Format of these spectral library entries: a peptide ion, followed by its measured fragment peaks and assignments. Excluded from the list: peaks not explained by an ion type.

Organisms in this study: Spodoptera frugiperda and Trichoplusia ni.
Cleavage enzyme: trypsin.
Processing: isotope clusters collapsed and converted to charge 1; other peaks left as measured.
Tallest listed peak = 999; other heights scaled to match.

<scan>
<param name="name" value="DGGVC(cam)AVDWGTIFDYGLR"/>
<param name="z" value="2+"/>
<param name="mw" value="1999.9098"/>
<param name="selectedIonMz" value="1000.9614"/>
<mass>120.081 133.043 136.076 158.092 159.091 173.056 175.119 204.080 214.119 230.077 232.075 260.107 301.150 329.145 331.143 345.224 374.148 446.171 489.175 491.261 508.288 532.217 542.203 560.212 623.315 641.268 659.284 770.385 883.465 984.517 1024.507 1041.536 1209.605 1210.595 1227.615 1324.623 1342.642 1441.710 1512.750 1672.771</mass>
<int>85 179 50 36 40 95 271 140 60 565 282 37 241 276 255 158 39 216 83 83 999 115 94 221 136 40 38 263 145 154 38 859 35 40 891 117 976 456 311 191</int>
<label>"F immonium" "C(cam) immonium" "Y immonium" "y_1-NH3" "W immonium" "b_2" "y_1" "int C(cam)A-CO" "int GGV" "b_3" "int C(cam)A" "int VC(cam)" "a_4" "b_4" "int VC(cam)A" "y_3" "int GGVC(cam)" "int C(cam)AVD" "b_5" "y_4-NH3" "y_4" "a_6" "b_6-H2O" "b_6" "y_5" "b_7-H2O" "b_7" "y_6" "y_7" "y_8" "y_9-NH3" "y_9" "y_10-H2O" "y_10-NH3" "y_10" "y_11-H2O" "y_11" "y_12" "y_13" "y_14"</label>
</scan>
Conf.: 0.99